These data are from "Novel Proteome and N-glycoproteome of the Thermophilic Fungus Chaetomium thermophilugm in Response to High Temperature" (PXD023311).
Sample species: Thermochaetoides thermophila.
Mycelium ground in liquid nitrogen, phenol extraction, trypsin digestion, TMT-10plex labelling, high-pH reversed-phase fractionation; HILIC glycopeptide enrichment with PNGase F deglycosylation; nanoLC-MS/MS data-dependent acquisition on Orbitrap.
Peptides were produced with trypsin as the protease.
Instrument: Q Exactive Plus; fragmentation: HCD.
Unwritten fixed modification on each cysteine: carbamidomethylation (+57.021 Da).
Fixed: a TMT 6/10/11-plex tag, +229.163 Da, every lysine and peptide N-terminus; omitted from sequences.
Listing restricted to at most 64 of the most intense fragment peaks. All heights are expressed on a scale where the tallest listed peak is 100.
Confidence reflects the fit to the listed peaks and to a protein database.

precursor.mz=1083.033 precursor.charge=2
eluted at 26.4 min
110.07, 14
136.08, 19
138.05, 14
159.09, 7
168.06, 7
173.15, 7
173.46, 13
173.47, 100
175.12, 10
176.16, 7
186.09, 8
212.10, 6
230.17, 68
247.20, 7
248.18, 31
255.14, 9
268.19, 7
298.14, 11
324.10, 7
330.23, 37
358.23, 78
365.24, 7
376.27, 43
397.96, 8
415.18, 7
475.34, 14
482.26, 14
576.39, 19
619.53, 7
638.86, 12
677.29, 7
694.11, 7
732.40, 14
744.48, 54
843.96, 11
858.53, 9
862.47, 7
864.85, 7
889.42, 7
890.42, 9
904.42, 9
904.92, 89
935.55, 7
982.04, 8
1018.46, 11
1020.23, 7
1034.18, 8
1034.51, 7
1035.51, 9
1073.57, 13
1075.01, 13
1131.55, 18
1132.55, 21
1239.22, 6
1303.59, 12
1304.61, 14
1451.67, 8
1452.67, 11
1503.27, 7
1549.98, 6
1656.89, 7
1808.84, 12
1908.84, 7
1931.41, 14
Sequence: QPPYFGDIELEQSCPR
Certainty: very likely
Formula: C93[13C]4H146N23[15N]O30S
Theoretical neutral mass: 2164.0462 Da
Source protein: NmrA-like domain-containing protein (CTHT_0062230, G0SE31)
Residues: 321-336
Organism: Chaetomium thermophilum
Measured neutral mass: 2164.051 Da
Stretches of unproven order: P2-F5, G6-D7, L10-P15
Peak annotations:
110.07, 14 = unassigned
136.08, 19 = Imm-Y
138.05, 14 = unassigned
159.09, 7 = unassigned
168.06, 7 = unassigned
173.15, 7 = unassigned
173.46, 13 = unassigned
173.47, 100 = unassigned
175.12, 10 = y1+
176.16, 7 = unassigned
186.09, 8 = unassigned
212.10, 6 = unassigned
230.17, 68 = tag ion
247.20, 7 = unassigned
248.18, 31 = unassigned
255.14, 9 = y2-NH3+
268.19, 7 = unassigned
298.14, 11 = unassigned
324.10, 7 = unassigned
330.23, 37 = a1+
358.23, 78 = b1+
365.24, 7 = unassigned
376.27, 43 = unassigned
397.96, 8 = unassigned
415.18, 7 = y3-NH3+
475.34, 14 = unassigned
482.26, 14 = unassigned
576.39, 19 = unassigned
619.53, 7 = unassigned
638.86, 12 = unassigned
677.29, 7 = int(PPYFGD)
694.11, 7 = unassigned
732.40, 14 = unassigned
744.48, 54 = unassigned
843.96, 11 = unassigned
858.53, 9 = unassigned
862.47, 7 = b5+
864.85, 7 = unassigned
889.42, 7 = y7+
890.42, 9 = unassigned
904.42, 9 = y15++
904.92, 89 = unassigned
935.55, 7 = unassigned
982.04, 8 = unassigned
1018.46, 11 = y8+
1020.23, 7 = unassigned
1034.18, 8 = unassigned
1034.51, 7 = b7+
1035.51, 9 = b7+ isotope
1073.57, 13 = unassigned
1075.01, 13 = unassigned
1131.55, 18 = y9+
1132.55, 21 = y9+ isotope
1239.22, 6 = unassigned
1303.59, 12 = y11+
1304.61, 14 = unassigned
1451.67, 8 = unassigned
1452.67, 11 = unassigned
1503.27, 7 = unassigned
1549.98, 6 = unassigned
1656.89, 7 = unassigned
1808.84, 12 = unassigned
1908.84, 7 = unassigned
1931.41, 14 = unassigned